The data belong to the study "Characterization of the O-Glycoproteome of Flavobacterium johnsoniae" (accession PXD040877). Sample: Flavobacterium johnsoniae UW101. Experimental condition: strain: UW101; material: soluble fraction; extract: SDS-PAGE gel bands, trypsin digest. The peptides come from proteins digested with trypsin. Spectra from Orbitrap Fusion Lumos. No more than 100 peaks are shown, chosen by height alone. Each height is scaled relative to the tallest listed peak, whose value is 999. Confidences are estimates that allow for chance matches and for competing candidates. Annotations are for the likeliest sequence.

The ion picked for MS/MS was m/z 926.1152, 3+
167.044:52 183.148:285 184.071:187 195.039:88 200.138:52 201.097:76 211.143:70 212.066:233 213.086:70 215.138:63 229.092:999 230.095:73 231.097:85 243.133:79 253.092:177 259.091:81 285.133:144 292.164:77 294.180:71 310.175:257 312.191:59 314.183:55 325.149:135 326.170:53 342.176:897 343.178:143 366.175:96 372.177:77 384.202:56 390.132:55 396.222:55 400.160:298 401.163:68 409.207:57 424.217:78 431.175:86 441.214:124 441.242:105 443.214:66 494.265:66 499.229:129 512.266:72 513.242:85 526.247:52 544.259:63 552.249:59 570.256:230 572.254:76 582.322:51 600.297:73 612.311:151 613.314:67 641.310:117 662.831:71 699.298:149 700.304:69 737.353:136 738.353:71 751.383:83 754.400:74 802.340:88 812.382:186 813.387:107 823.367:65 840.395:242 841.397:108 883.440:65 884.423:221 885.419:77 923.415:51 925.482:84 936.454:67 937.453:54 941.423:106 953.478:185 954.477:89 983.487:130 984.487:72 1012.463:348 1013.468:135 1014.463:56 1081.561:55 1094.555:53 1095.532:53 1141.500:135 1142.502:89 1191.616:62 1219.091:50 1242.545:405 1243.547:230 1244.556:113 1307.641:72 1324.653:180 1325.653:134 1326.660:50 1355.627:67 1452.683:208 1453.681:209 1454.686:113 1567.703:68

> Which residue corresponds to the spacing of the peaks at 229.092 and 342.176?
The spacing comes out at 113.084. That corresponds to leucine or isoleucine (L/I), residue mass 113.084.

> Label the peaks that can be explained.
310.18 [y(2)] | 441.21 [y(3)] | 570.26 [y(4)] | 699.30 [y(5)] | 812.38 [y(6)] | 941.42 [y(7)] | 1012.46 [y(8)] | 1141.50 [y(9)] | 1242.55 [y(10)] | 1355.63 [y(11)] | 1452.68 [y(12)] | 1567.70 [y(13)] | 229.09 [b(2)] | 342.18 [b(3)] | 441.24 [b(4)] | 840.40 [b(7)] | 953.48 [b(8)] | 1324.65 [b(11)] | 662.83 [b(11)^2+] | 292.16 [y(2)-H2O] | 552.25 [y(4)-H2O] | 923.42 [y(7)-H2O] | 212.07 [b(2)-NH3] | 325.15 [b(3)-NH3] | 424.22 [b(4)-NH3] | 823.37 [b(7)-NH3] | 936.45 [b(8)-NH3] | 1191.62 [b(10)-H2O] | 1307.64 [b(11)-NH3] | 1095.53 [b(19)-NH3^2+] | 201.10 [a(2)] | 314.18 [a(3)] | 925.48 [a(8)] | 183.15 [internal PI-CO] | 211.14 [internal PI] | 213.09 [internal DP] | 215.14 [internal IT] | 231.10 [internal TE] | 243.13 [internal EL] | 253.09 [internal HD] | 259.09 [internal EE] | 285.13 [internal FH] | 294.18 [internal PIT-H2O] | 312.19 [internal PIT] | 326.17 [internal DPI] | 366.18 [internal HDI] | 372.18 [internal ELE] | 384.20 [internal VFH] | 390.13 [internal EEM] | 400.16 [internal FHD] | 431.18 [internal TEAE] | 443.21 [internal EAEL] | 499.23 [internal VFHD] | 512.27 [internal PITEA] | 513.24 [internal FHDI] | 641.31 [internal PITEAE] | 230.10 [b(2) M+1] | 343.18 [b(3) M+1] | 401.16 [internal FHD M+1] | 700.30 [y(5) M+1] | 813.39 [y(6) M+1] | 841.40 [b(7) M+1] | 937.45 [b(8)-NH3 M+1] | 954.48 [b(8) M+1] | 1013.47 [y(8) M+1] | 1014.46 [y(8) M+2] | 1142.50 [y(9) M+1] | 1243.55 [y(10) M+1] | 1244.56 [y(10) M+2] | 1325.65 [b(11) M+1] | 1326.66 [b(11) M+2] | 1453.68 [y(12) M+1] | 1454.69 [y(12) M+2]

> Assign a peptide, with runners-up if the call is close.
NNLVFHDIKQDPITEAELEEMYK, probability 99%

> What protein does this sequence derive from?
Arsenate reductase and related (Fjoh_0740, A5FLY6), residues 23 to 45.